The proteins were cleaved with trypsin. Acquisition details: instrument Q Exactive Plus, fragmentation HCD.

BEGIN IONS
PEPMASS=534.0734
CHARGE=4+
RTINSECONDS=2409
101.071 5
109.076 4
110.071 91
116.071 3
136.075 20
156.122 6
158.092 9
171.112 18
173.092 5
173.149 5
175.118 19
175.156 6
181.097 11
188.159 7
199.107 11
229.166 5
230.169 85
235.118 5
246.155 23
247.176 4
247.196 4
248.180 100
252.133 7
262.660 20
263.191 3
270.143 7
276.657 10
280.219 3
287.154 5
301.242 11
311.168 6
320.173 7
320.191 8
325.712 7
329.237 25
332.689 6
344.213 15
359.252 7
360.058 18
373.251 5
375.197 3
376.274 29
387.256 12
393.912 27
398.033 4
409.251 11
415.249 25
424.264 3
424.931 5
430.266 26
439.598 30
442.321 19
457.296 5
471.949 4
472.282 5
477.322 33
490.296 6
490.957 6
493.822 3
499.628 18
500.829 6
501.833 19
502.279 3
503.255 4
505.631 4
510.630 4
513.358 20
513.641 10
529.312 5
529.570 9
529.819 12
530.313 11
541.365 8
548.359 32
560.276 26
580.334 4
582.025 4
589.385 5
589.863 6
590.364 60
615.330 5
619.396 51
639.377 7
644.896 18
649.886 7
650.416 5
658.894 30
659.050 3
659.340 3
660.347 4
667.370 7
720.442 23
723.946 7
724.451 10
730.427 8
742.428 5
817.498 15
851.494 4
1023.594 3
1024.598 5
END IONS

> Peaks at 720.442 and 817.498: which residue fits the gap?
The gap amounts to 97.056; the matching residue is proline (P) at residue mass 97.053.

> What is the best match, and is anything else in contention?
[TMT6plex]-VIAHGK[TMT6plex]DHPTAATK[TMT6plex]
Posterior probability: 0.99

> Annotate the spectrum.
110.071 -> imm(H), 171.112 -> int(PT-CO), 173.092 -> int(TA), 181.097 -> int(PT-H2O), 199.107 -> int(PT), 230.169 -> cleaved tag, 235.118 -> int(HP), 252.133 -> int(PTA-H2O), 270.143 -> int(PTA), 301.242 -> a1, 325.712 -> b4 2+, 329.237 -> b1, 359.252 -> y1-NH3, 376.274 -> y1, 393.912 -> b7 3+, 409.251 -> y6 2+, 439.598 -> b8 3+, 442.321 -> b2, 471.949 -> b9 3+, 472.282 -> b9 3+ M+1, 477.322 -> y2, 505.631 -> b10 3+, 513.358 -> b3, 529.312 -> b11 3+, 529.570 -> precursor-H2O 4+, 529.819 -> precursor-NH3 4+, 530.313 -> int(GK[TMT6plex]D), 548.359 -> y3, 590.364 -> b7 2+, 619.396 -> y4, 649.886 -> b8-H2O 2+, 650.416 -> b4, 658.894 -> b8 2+, 667.370 -> int(HGK[TMT6plex]D), 720.442 -> y5, 742.428 -> y10 2+, 817.498 -> y6

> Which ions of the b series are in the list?
b1, b2, b3, b4, b7, b8, b9, b10 and b11.